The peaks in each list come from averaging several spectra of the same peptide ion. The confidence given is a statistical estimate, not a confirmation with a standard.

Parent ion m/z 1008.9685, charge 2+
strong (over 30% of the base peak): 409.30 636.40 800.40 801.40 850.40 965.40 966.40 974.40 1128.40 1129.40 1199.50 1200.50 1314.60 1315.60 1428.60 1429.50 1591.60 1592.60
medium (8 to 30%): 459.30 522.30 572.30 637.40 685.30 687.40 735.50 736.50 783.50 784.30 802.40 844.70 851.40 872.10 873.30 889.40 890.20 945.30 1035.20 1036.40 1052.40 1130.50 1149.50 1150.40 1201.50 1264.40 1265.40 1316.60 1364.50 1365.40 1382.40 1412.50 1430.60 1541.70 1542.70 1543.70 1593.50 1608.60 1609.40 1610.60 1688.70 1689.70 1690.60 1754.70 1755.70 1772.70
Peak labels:
y3	409.30
y4	522.30
y5	636.40
y6	735.50
y7	850.40
y8	965.40
y9	1128.40
y10	1199.50
y11	1314.60
y12	1428.60
y13	1541.70
y14	1688.70
b8	889.40
b9	1052.40
b14	1608.60
b4-NH3	459.30
b5-NH3	572.30
b6-H2O	685.30
b7-H2O	800.40
b10-H2O	1149.50
b11-H2O	1264.40
b11-NH3	1265.40
b12-NH3	1364.50
b15-NH3	1754.70
y5 iso1	637.40
y6 iso1	736.50
y7 iso1	851.40
y8 iso1	966.40
y9 iso1	1129.40
y10 iso1	1200.50
y11 iso1	1315.60
b12-NH3 iso1	1365.40
y12 iso1	1429.50
y13 iso1	1542.70
y14 iso1	1689.70
b15-NH3 iso1	1755.70
Putative peptide: QAEFLNDAYDDVNLYAR
Assignment confidence: 99%
Modifications: none; Molecular formula: C89H129N23O31; Calculated mass: 2015.9225 Da; Bond coverage: 12 of 16; Source protein: Ribosomal-protein-serine acetyltransferase (rimL, P13857); Stretches of unproven order: Q1-E3, Y15-R17

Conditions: Origin (species): Escherichia coli. Fragmentation used: CID. Fragments were measured at unit resolution, so match them within 0.5 m/z.